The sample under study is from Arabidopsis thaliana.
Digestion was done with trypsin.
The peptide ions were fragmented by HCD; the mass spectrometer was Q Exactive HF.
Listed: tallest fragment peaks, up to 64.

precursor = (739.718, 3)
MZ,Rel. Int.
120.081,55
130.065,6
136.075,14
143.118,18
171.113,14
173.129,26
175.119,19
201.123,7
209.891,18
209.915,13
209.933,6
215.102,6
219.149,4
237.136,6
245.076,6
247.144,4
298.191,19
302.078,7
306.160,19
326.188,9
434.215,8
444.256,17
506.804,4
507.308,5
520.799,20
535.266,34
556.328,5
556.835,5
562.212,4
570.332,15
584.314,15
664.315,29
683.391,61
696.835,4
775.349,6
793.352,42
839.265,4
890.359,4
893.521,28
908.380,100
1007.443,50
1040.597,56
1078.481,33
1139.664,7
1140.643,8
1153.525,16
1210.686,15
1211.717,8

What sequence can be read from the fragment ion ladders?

In neutral form, the 3+ precursor at m/z 739.718 has a mass of 2216.132 Da.

Reading from the C-terminal end, the y series starts at water plus a proton (19.018):
y1 175.119: +156.101 = R
y2 306.160: +131.041 = M
y3 434.215: +128.055 = Q
y4 535.266: +101.051 = T
y5 664.315: +129.049 = E
y6 793.352: +129.037 = E
y7 908.380: +115.028 = D
y8 1007.443: +99.063 = V
y9 1078.481: +71.038 = A
Taking the last y ion from MH+ leaves 1138.66 = a stretch of undetermined residues

With a proton (1.007) as the starting point, the b ladder from the N-terminus reads:
b2 201.123: +200.116 = maybe L/I + S, or T + V; order not shown
b ion 584.314: +383.191 = a stretch of undetermined residues
b ion 683.391: +99.077 = V
b ion 893.521: +210.130 = maybe L/I + P; order not shown
b ion 1040.597: +147.076 = F
b ion 1139.664: +99.067 = V
b ion 1210.686: +71.022 = A

Partial sequence: <200.116><383.191>V<210.130>FVAVDEETQMR.

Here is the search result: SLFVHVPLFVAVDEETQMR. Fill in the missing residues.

200.116 = SL (calculated 200.116)
383.191 = FVH (calculated 383.196)
210.130 = PL (calculated 210.137)
Its calculated mass is 2216.130 Da, and the precursor gives 2216.132.

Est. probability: 0.99
Fragment matches: 908.38 -> y7; 683.39 -> b6; 1040.60 -> b9; 120.08 -> immonium F; 1007.44 -> y8; 793.35 -> y6; 535.27 -> y4; 1078.48 -> y9; 664.32 -> y5; 893.52 -> b8; 173.13 -> a2; 520.80 -> b9(2+); 306.16 -> y2; 175.12 -> y1; 143.12 -> internal-VA-28; 570.33 -> b10(2+); 584.31 -> b5; 1210.69 -> b11; 171.11 -> internal-VA; 434.22 -> y3; 1139.66 -> b10; 201.12 -> b2; 215.10 -> internal-VD; 245.08 -> internal-DE; 775.35 -> y6-18; 237.14 -> internal-VH; 556.33 -> a5; 890.36 -> y7-18; 219.15 -> internal-FV-28; 247.14 -> internal-FV